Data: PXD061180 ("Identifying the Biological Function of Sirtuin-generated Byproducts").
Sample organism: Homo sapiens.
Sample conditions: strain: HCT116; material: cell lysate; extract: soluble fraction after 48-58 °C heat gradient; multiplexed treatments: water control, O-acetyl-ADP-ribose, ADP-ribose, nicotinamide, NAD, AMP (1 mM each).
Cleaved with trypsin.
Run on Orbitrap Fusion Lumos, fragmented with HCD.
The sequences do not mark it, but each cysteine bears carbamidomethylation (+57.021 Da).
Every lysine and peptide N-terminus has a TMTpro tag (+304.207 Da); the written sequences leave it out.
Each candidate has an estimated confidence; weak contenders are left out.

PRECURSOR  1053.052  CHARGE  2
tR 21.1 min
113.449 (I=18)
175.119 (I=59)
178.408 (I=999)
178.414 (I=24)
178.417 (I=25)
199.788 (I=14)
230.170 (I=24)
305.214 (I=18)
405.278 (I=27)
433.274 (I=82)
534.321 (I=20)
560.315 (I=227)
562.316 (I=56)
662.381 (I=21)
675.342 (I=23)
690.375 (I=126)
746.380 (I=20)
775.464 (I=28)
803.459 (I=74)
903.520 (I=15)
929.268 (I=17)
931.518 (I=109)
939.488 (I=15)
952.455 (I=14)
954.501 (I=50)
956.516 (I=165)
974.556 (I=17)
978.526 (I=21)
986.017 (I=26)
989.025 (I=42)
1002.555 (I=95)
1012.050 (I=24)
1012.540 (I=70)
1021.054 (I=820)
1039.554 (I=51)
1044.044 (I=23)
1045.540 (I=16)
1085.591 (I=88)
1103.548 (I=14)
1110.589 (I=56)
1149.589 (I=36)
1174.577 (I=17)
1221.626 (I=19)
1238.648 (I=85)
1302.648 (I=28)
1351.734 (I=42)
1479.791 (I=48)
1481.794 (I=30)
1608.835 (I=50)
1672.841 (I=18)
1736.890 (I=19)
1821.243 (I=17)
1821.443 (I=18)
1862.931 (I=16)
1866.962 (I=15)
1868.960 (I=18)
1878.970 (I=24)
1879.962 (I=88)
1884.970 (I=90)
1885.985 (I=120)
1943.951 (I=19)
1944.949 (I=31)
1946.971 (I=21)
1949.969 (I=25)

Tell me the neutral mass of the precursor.
The calculation (m/z − 1.00728) × 2 returns 2104.089 Da.

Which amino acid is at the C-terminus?
Arginine (R)

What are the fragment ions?
175.119 [y1] | 560.315 [y5] | 675.342 [y6] | 746.380 [y7] | 956.516 [y9] | 1103.548 [y10] | 1302.648 [y12] | 1672.841 [y15] | 433.274 [b1] | 562.316 [b2] | 690.375 [b3] | 803.459 [b4] | 931.518 [b5] | 1002.555 [b6] | 1149.589 [b7] | 939.488 [y9-NH3] | 1039.554 [y10-CH4SO] | 1110.589 [y11-CH4SO] | 1238.648 [y12-CH4SO] | 1351.734 [y13-CH4SO] | 1479.791 [y14-CH4SO] | 1608.835 [y15-CH4SO] | 1085.591 [b7-CH4SO] | 1481.794 [b11-CH4SO] | 405.278 [a1] | 534.321 [a2] | 662.381 [a3] | 775.464 [a4] | 903.520 [a5] | 974.556 [a6] | 1021.054 [precursor-CH4SO^2+] | 1044.044 [precursor-H2O^2+] | 305.214 [whole tag]

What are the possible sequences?
QEQIQAM(+15.99)PLADSQAVR
Posterior probability: 99%

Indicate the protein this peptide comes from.
Plectin (PLEC, Q15149), residues 1367 to 1382.

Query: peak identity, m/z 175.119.
At m/z 175.119 the ion is y1, which denotes the last residue (R), charge 1+.

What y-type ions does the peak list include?
y1, y5, y6, y7, y9, y10, y12 and y15.